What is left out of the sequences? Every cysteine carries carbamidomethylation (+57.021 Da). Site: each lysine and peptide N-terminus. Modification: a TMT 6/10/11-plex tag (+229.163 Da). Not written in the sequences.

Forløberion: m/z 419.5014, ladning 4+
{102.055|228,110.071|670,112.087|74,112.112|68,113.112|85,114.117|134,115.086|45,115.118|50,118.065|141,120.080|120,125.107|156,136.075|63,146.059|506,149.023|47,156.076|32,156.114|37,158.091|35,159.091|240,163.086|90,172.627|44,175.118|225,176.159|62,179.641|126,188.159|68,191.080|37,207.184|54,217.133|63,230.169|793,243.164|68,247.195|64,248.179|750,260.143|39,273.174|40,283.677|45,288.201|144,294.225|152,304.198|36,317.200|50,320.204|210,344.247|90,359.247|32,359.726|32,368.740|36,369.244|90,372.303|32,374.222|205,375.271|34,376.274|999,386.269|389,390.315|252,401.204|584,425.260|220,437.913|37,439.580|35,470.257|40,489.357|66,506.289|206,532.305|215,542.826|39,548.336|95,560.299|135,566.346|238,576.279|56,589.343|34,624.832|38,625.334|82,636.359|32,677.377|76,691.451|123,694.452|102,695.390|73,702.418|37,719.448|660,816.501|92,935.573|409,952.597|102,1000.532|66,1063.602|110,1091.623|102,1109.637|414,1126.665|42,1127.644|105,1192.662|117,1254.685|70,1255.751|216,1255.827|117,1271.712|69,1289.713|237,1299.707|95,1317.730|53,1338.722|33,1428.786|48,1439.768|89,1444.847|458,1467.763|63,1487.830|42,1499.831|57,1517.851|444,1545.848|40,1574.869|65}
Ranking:
1) RPPRPFEW[Trp->Kynurenin]K: fairly confident
Elemental formula: C73[13C]8H125N19[15N]2O17 | Precursor error: -0.4 ppm | Explained intensity: 35% | Backbone bonds with an ion: 6 of 8 | Taxon: Nematostella vectensis | Residues the ladder does not order: P3-R4, P5-F6
Identified fragments: y1 (376.274), y2 (566.346), y2++ (283.677), y3 (695.390), y5++ (470.257), y7 (1192.662), y8 (1289.713), b1 (386.269), b4++ (368.740), b7 (1109.637), b8 (1299.707), y1-NH3 (359.247), y2-H2O (548.336), y3-H2O (677.377), y8-H2O (1271.712), y8-H2O++ (636.359), b4-NH3 (719.448), b5-NH3 (816.501), b7-H2O (1091.623), imm E (102.055), imm R-NH3 (112.087), imm F (120.080), imm W (159.091), whole tag (230.169)

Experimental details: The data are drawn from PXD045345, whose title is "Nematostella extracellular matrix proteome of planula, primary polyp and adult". Species sampled: Nematostella vectensis. Experimental condition: material: decellularized mesoglea (extracellular matrix). Cleaved with trypsin. Mass spectrometer: Q Exactive.